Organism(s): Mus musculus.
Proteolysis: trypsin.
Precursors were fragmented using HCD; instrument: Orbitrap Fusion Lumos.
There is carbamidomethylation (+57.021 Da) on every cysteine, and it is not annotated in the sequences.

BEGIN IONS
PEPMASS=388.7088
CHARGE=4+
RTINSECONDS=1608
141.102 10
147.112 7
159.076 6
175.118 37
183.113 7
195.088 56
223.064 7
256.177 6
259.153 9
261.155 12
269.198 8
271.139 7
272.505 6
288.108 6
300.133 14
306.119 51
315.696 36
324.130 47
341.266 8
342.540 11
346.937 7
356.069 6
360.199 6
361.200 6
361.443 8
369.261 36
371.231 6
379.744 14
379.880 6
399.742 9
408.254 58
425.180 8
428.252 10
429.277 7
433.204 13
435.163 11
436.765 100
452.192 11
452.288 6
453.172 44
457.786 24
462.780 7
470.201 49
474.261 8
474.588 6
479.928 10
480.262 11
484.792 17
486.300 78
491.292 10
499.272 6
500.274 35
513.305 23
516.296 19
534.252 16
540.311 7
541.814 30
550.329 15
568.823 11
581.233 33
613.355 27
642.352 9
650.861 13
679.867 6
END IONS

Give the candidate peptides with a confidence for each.
HGEEQVK(+114.04)IWRR (0.99)

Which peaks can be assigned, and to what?
175.118 y1, 195.088 b2, 259.153 y3²⁺, 306.119 b3-H2O, 315.696 y4²⁺, 324.130 b3, 425.180 a4, 428.252 y5-NH3²⁺, 435.163 b4-H2O, 436.765 y5²⁺, 453.172 b4, 486.300 y6²⁺, 500.274 y3-NH3, 541.814 y7-NH3²⁺, 550.329 y7²⁺, 581.233 b5, 613.355 y4-NH3